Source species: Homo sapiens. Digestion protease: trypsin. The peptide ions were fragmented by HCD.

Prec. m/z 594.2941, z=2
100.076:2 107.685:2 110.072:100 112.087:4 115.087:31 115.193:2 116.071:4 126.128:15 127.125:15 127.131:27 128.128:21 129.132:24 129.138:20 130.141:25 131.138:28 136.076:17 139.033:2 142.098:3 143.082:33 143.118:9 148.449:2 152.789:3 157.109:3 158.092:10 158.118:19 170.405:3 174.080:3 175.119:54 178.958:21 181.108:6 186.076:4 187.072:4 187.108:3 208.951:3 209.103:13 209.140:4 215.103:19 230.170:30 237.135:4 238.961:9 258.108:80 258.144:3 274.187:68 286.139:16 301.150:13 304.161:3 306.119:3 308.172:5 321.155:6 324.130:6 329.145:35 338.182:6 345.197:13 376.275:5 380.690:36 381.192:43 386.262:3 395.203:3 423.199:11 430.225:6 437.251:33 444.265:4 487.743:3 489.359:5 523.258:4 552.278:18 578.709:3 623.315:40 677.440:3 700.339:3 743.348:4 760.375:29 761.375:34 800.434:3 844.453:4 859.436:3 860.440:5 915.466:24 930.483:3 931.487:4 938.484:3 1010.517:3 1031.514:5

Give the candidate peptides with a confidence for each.
  (carb)-VDAVHADVYR (prob. 99%)

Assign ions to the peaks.
- 110.07: immonium H
- 258.11: b2
- 175.12: y1
- 623.32: y5
- 380.69: y6++
- 329.15: b3
- 143.08: b1
- 437.25: y3
- 115.09: a1
- 760.38: y6
- 215.10: int(DV)
- 552.28: y4
- 136.08: immonium Y
- 286.14: int(DAV)
- 209.10: int(HA)
- 301.15: a3
- 423.20: int(DAVH)
- 158.09: y1-NH3
- 338.18: y2
- 321.16: y2-NH3
- 324.13: int(HAD)
- 181.11: int(HA-CO)
- 430.23: y7++
- 308.17: int(AVH)
- 237.14: int(VH)
- 112.09: immonium R-NH3
- 523.26: y9++
- 187.07: int(DA)
- 743.35: y6-NH3
- 209.14: int(VH-CO)
- 859.44: y7
- 930.48: y8
- 187.11: int(DV-CO)
- 157.11: y1-H2O

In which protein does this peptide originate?
Condensin complex subunit 2 (NCAPH, Q15003), residues 169 to 178.

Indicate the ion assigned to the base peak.
Peak m/z 110.072 -> immonium H: the immonium ion of histidine.

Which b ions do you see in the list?
b1, b2 and b3.